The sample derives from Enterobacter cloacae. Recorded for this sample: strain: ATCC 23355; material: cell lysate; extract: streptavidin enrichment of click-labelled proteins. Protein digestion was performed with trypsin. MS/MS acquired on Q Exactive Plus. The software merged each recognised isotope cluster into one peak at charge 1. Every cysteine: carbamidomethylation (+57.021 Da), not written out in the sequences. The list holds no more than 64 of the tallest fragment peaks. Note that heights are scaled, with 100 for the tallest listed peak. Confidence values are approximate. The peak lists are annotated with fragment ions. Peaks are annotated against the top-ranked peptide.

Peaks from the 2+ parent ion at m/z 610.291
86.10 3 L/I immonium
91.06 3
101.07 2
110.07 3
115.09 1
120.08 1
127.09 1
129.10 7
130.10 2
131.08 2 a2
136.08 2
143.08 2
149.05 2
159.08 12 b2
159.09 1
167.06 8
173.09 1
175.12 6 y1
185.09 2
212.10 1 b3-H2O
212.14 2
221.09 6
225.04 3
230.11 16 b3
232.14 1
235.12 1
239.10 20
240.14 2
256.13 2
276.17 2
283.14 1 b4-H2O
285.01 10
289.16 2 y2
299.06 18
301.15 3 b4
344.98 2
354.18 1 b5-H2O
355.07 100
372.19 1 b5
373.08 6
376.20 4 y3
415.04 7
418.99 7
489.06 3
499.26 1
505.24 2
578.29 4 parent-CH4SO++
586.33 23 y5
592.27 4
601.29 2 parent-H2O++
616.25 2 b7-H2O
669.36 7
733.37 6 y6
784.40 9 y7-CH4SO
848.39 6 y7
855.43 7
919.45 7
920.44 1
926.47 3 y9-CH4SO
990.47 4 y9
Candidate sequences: {"TGAAADM(+15.99)PLSNR": 0.99}
Elemental formula: C48H82N16O19S
Calculated mass: 1218.5663 Da
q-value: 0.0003
Protein: Fimbria biosynthesis transcriptional regulator FimZ (fimZ, A0A7H8UKU0)
Protein's organism: Enterobacter cloacae
Observed mass: 1218.567 Da